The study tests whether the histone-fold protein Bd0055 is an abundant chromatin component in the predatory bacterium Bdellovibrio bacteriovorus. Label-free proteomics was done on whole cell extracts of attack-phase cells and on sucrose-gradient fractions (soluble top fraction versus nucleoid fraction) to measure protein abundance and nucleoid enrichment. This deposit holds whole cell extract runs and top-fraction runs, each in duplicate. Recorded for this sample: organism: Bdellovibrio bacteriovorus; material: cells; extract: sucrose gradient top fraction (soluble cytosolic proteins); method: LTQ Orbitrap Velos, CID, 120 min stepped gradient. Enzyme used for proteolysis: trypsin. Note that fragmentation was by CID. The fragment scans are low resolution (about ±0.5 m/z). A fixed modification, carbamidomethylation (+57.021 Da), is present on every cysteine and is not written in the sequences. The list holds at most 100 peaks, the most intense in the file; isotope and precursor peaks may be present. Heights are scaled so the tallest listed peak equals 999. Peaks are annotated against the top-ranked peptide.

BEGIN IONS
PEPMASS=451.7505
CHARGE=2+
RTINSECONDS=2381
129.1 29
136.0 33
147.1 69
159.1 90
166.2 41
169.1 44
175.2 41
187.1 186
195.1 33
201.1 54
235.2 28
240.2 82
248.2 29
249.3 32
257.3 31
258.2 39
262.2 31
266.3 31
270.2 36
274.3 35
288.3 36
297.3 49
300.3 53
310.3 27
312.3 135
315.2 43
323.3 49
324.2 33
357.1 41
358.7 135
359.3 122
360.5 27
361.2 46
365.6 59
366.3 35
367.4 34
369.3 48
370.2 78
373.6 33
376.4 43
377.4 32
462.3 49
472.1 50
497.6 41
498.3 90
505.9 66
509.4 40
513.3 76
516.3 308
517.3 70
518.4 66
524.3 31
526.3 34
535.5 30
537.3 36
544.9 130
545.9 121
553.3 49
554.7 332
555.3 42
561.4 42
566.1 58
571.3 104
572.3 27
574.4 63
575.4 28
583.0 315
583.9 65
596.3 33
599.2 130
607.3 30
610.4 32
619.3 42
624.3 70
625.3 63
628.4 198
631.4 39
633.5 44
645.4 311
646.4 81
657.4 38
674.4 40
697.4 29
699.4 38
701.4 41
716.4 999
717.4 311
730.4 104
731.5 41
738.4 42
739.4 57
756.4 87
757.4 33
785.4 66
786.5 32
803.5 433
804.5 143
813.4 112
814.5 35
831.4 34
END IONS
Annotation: 716.4 y7+, 803.5 y8+, 645.4 y6+, 717.4 y7+ 13C, 516.3 y5+, 628.4 b7+, 187.1 b2+, 804.5 y8+ 13C, 358.7 y7++, 571.3 b6+, 498.3 y5-H2O+, 159.1 a2+, 756.4 b8+, 240.2 b3-H2O+, 646.4 y6+ 13C, 517.3 y5+ 13C, 147.1 y1+, 785.4 y8-H2O+, 739.4 b8-NH3+, 553.3 b6-H2O+, 369.3 b4-H2O+, 169.1 b2-H2O+, 315.2 y3-NH3+, 738.4 b8-H2O+, 699.4 y7-NH3+, 757.4 b8+ 13C, 610.4 b7-H2O+, 129.1 y1-H2O+, 572.3 b6+ 13C
Assignment: VSAEALGQK, probability 99%
Formula: C38H67N11O14 | Monoisotopic mass: 901.4869 Da | Error: -0.5 ppm | Matched intensity: 51% | Backbone bonds with an ion: 7 of 8 | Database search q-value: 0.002 | Order taken from the database: A5-L6